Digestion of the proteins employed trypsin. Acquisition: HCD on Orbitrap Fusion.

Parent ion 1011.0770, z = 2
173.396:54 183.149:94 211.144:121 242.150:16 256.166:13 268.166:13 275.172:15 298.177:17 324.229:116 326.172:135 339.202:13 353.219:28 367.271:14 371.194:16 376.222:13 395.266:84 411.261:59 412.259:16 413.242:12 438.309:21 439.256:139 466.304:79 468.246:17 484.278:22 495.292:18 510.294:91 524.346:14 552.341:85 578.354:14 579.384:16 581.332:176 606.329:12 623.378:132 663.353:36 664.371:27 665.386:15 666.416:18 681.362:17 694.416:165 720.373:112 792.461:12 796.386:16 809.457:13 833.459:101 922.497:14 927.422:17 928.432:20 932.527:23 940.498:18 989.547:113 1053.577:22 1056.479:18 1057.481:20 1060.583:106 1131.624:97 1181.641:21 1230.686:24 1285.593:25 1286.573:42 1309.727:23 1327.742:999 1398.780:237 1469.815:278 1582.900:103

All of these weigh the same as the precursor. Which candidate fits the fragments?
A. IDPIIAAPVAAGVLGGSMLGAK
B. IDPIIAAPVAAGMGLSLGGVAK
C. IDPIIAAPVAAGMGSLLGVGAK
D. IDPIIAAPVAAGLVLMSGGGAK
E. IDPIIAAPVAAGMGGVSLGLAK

The peptide is IDPIIAAPVAAGVLGGSMLGAK (A).

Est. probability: 98%
Ion assignments: {"internal PI-CO": 183.149, "internal PI": 211.144, "internal VAA": 242.150, "internal IAA": 256.166, "internal APV": 268.166, "y3": 275.172, "a3": 298.177, "internal PII": 324.229, "b3": 326.172, "internal AAPV": 339.202, "internal IAAP": 353.219, "internal PIIA": 395.266, "a4": 411.261, "b4": 439.256, "internal PIIAA": 466.304, "internal PVAAGV": 495.292, "a5": 524.346, "b5": 552.341, "y6": 606.329, "b6": 623.378, "y7": 663.353, "y15++": 664.371, "a7": 666.416, "b7": 694.416, "y8": 720.373, "y9": 833.459, "y10": 932.527, "y11": 989.547, "y12": 1060.583, "y13": 1131.624, "y14": 1230.686, "y15-H2O": 1309.727, "y15": 1327.742, "y16": 1398.780, "y17": 1469.815, "y18": 1582.900}